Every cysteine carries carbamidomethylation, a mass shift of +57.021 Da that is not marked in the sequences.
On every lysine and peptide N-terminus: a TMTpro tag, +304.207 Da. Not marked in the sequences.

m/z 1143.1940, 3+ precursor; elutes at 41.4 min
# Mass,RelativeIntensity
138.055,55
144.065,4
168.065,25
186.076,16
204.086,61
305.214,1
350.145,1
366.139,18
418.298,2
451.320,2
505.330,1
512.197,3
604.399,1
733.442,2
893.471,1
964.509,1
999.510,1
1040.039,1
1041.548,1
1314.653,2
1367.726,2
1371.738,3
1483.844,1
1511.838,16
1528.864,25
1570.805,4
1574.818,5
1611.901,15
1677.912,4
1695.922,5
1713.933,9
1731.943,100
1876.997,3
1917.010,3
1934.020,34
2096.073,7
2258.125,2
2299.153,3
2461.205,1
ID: LSVECANK plus an N-glycan near 1899 Da; its composition is open
Reliability: high, 90%
Peak annotations: Y1 = 1731.943; oxonium HexNAc = 204.086; oxonium HexNAc fragment = 138.055; Y0 = 1528.864; oxonium HexNAc-2H2O = 168.065; oxonium HexHexNAc = 366.139; oxonium HexNAc-H2O = 186.076; oxonium HexNAc fragment = 144.065; oxonium HexHexNAcFuc = 512.197; b1 = 418.298; b4 = 733.442; y1 = 451.320; b6 = 964.509; b3 = 604.399; b2 = 505.330; b5 = 893.471; tag ion = 305.214

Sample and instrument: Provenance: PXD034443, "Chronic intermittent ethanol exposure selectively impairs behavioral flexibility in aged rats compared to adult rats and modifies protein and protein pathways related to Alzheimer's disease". The sample was obtained from Rattus norvegicus. Sample conditions: material: hippocampus; time: aged (70 weeks old at start); tmt mix: ethanol gavage and water gavage rats; fraction: 3. The protein sample was treated with trypsin for digestion. Acquisition was done on Q Exactive HF.